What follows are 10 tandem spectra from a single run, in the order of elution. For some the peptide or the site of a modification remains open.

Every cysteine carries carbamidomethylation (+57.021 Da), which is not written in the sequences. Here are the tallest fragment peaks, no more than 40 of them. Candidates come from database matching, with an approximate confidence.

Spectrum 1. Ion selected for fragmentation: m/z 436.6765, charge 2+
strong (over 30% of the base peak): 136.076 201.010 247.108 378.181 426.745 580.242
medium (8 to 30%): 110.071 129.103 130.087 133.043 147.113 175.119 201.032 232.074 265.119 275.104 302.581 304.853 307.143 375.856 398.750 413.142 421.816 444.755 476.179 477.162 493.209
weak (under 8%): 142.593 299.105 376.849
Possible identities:
  EYSDACK, good, 95%
Fragment assignments: 147.113 is y1 | 307.143 is y2 | 378.181 is y3 | 493.209 is y4 | 247.108 is y4++ | 580.242 is y5 | 129.103 is y1-H2O | 130.087 is y1-NH3 | 476.179 is y4-NH3 | 275.104 is b2-H2O | 477.162 is b4-H2O | 265.119 is a2 | 232.074 is internal AC | 133.043 is C(cam) immonium | 136.076 is Y immonium

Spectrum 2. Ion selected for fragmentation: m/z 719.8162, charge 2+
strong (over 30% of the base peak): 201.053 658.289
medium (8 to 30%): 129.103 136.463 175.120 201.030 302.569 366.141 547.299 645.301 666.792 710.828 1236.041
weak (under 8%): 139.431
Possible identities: not identified

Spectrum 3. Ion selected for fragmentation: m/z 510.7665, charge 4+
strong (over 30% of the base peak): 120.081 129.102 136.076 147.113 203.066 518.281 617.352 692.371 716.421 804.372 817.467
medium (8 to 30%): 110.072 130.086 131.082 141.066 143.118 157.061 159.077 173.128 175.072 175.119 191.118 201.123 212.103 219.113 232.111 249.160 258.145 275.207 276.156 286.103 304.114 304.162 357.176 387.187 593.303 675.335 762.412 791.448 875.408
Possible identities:
  TGENIDNKLHETGAAVDKK, tentative, 60%
Fragment assignments: 147.113 is y1 | 275.207 is y2 | 159.077 is b2 | 129.102 is y1-H2O | 130.086 is y1-NH3 | 141.066 is b2-H2O | 131.082 is a2 | 110.072 is H immonium

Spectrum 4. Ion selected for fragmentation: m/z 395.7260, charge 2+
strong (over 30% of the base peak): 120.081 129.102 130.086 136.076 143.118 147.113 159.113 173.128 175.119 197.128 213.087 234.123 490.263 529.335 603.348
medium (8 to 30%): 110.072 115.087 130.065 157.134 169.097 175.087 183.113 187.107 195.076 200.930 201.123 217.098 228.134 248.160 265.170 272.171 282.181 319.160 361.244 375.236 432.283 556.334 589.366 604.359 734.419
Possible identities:
  NFPAITK, good, 95%
Fragment assignments: 147.113 is y1 | 248.160 is y2 | 361.244 is y3 | 432.283 is y4 | 529.335 is y5 | 265.170 is y5++ | 129.102 is y1-H2O | 130.086 is y1-NH3 | 234.123 is a2 | 282.181 is internal PAI | 120.081 is F immonium

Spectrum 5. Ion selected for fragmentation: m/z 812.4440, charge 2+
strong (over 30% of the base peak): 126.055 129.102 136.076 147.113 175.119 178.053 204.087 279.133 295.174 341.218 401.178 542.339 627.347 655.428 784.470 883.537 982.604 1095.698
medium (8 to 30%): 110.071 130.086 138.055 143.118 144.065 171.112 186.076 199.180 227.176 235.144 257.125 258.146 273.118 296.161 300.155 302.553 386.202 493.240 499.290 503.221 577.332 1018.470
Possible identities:
  GNGNGEIVVELPAAKR, good, 90%
Fragment assignments: 175.119 is y1 | 542.339 is y5 | 655.428 is y6 | 784.470 is y7 | 883.537 is y8 | 982.604 is y9 | 1095.698 is y10 | 300.155 is internal GEI

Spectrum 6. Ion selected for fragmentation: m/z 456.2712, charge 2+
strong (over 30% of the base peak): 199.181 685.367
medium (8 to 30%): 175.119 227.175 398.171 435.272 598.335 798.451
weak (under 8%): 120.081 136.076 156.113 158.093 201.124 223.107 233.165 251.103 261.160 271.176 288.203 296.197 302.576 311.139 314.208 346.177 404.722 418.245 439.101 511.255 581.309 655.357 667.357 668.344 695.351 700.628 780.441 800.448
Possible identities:
  LLSYFIR, good, 95%
Fragment assignments: 175.119 is y1 | 288.203 is y2 | 435.272 is y3 | 598.335 is y4 | 685.367 is y5 | 798.451 is y6 | 227.175 is b2 | 314.208 is b3 | 158.093 is y1-NH3 | 271.176 is y2-NH3 | 418.245 is y3-NH3 | 581.309 is y4-NH3 | 667.357 is y5-H2O | 668.344 is y5-NH3 | 780.441 is y6-H2O | 296.197 is b3-H2O | 199.181 is a2 | 201.124 is internal LS | 223.107 is internal SY-CO | 233.165 is internal FI-CO | 251.103 is internal SY | 261.160 is internal FI | 311.139 is internal YF | 398.171 is internal SYF | 511.255 is internal LSYF | 120.081 is F immonium | 136.076 is Y immonium

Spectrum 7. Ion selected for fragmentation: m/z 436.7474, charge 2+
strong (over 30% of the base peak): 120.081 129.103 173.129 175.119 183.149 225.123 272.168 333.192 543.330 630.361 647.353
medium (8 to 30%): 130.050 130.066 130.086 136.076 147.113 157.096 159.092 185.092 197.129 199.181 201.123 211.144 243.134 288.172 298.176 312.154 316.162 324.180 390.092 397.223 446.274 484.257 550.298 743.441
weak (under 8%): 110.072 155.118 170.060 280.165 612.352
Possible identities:
  (+42.01)-SLSPIWK, good, 95%
Fragment assignments: 147.113 is y1 | 333.192 is y2 | 446.274 is y3 | 543.330 is y4 | 272.168 is y4++ | 630.361 is y5 | 743.441 is y6 | 130.050 is b1 | 243.134 is b2 | 129.103 is y1-H2O | 130.086 is y1-NH3 | 316.162 is y2-NH3 | 612.352 is y5-H2O | 225.123 is b2-H2O | 312.154 is b3-H2O | 157.096 is internal SP-CO | 173.129 is internal LS-CO | 183.149 is internal PI-CO | 185.092 is internal SP | 201.123 is internal LS | 211.144 is internal PI | 280.165 is internal LSP-H2O | 298.176 is internal LSP | 397.223 is internal PIW | 484.257 is internal SPIW | 159.092 is W immonium

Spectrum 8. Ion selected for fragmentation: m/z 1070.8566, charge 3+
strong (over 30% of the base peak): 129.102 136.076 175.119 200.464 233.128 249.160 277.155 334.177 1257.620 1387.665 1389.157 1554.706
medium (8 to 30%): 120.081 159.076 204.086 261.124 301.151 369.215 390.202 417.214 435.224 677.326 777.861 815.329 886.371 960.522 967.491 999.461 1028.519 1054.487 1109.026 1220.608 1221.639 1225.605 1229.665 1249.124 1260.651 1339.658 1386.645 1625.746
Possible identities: no confident match

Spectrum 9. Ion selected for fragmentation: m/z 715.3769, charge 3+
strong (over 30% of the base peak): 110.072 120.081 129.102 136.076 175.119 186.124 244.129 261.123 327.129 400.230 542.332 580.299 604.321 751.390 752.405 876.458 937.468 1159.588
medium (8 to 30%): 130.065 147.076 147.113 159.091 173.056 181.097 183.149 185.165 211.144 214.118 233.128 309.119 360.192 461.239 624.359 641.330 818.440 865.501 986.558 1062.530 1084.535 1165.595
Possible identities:
  NVPYVTPTIPWGNYPNAIK, good, 90%
Fragment assignments: 147.113 is y1 | 542.332 is y5 | 876.458 is y8 | 1062.530 is y9 | 1159.588 is y10 | 580.299 is y10++ | 214.118 is b2 | 129.102 is y1-H2O | 186.124 is a2 | 360.192 is internal VPY | 461.239 is internal PYVT | 136.076 is Y immonium | 159.091 is W immonium

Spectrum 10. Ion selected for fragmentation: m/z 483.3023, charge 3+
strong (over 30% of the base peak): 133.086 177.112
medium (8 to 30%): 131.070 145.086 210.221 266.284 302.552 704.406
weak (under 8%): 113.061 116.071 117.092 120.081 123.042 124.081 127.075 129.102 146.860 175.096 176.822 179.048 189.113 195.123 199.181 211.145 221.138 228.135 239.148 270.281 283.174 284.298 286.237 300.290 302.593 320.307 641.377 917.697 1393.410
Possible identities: no confident match

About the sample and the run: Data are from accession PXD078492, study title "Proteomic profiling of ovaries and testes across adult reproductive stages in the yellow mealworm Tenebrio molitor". The specimen is from Tenebrio molitor. Sample conditions: material: ovary; time: 1 days post-eclosion. Digestion protease: trypsin. Recorded with HCD fragmentation (instrument: Q Exactive HF).